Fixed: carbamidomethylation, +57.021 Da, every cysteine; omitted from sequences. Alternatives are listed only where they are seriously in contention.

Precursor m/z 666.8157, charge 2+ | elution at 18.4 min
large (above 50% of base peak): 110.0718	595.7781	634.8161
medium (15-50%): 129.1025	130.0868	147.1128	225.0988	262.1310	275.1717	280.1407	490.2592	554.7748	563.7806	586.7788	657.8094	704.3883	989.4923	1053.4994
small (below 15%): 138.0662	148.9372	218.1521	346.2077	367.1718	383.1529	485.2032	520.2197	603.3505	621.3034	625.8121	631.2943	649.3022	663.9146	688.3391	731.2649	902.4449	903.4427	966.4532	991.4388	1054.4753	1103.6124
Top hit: AAHSM[Oxidation]DTLGSAGAK
Chance of being right: 99%
Next best: -
Modified residues: oxidation on M5
Chemical formula: C53H89N17O21S
Error: +2.2 ppm
Protein match: Acyl-CoA dehydrogenase family member 11 (ACAD11, Q709F0)
Location: 691-704
Measured neutral mass: 1331.617 Da
Peak annotations: H immonium 110.0718 | y_1-H2O 129.1025 | y_1-NH3 130.0868 | y_1 147.1128 | y_2 218.1521 | internal HS 225.0988 | b_3-H2O 262.1310 | y_3 275.1717 | b_3 280.1407 | y_4 346.2077 | b_4 367.1718 | b_10-H2O^2+ 485.2032 | y_6 490.2592 | y_12-CH4SO^2+ 563.7806 | y_12-H2O^2+ 586.7788 | y_12^2+ 595.7781 | y_7 603.3505 | y_13^2+ 631.2943 | prec-CH4SO^2+ 634.8161 | prec-H2O^2+ 657.8094 | y_8 704.3883 | y_10 966.4532 | y_11-CH4SO 989.4923 | y_11 1053.4994

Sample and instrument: This sample is of Homo sapiens origin. Experimental condition: method: Q Exactive, LC-MS/MS. The proteins underwent trypsin digestion. The spectra were recorded with HCD fragmentation.